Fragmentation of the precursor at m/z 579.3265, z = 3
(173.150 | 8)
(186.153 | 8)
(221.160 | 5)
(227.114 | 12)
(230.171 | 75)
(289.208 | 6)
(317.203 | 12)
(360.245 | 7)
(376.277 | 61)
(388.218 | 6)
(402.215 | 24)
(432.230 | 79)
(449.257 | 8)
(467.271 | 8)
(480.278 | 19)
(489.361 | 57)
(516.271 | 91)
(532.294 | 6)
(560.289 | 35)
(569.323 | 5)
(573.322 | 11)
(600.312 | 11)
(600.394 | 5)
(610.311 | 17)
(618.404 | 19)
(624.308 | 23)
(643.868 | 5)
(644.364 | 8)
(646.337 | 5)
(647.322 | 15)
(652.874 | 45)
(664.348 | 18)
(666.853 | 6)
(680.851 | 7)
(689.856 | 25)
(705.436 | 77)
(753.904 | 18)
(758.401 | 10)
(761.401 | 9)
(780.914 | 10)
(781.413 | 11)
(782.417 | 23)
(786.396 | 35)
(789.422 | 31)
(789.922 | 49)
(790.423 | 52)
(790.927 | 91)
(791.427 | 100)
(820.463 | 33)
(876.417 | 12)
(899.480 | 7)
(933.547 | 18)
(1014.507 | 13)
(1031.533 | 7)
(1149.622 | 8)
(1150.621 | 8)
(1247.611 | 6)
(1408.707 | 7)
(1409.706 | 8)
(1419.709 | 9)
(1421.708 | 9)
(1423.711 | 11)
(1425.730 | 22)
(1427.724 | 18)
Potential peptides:
- (+229.16)-SDQSRLDSELK(+229.16): 0.99
Mods: a TMT 6/10/11-plex tag on the N-terminus and a TMT 6/10/11-plex tag on K11 | Molecular formula: C67[13C]8H128N18[15N]2O26 | Theoretical neutral mass: 1734.9518 Da | Precursor mass error: +3.4 ppm | Bond coverage: 10 of 10 | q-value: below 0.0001 | From protein: Keratin, type II cytoskeletal 1 (KRT1, P04264) | Protein positions: 247-257 | Observed mass: 1734.958 Da
Annotated peaks: intact tag 230.171; a1 289.208; b1 317.203; y1 376.277; b5 2+ 402.215; b2 432.230; y2 489.361; b7 2+ 516.271; a3 532.294; b3 560.289; parent-H2O 3+ 573.322; y3-H2O 600.394; y3 618.404; b9 2+ 624.308; y9-H2O 2+ 643.868; y9-NH3 2+ 644.364; b4 647.322; y9 2+ 652.874; b10 2+ 680.851; y4 705.436; b5-NH3 786.396; y5 820.463; b6-NH3 899.480; y6 933.547; b7-NH3 1014.507; b7 1031.533; b9 1247.611

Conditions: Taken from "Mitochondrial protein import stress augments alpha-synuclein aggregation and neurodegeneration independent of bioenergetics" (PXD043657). The sample derives from Mus musculus. The sample: material: spinal cord, Triton X-100 insoluble fraction; extract: 0.5% Triton X-100 insoluble fraction. Digestion of the proteins employed trypsin. Recorded on Orbitrap Fusion Lumos.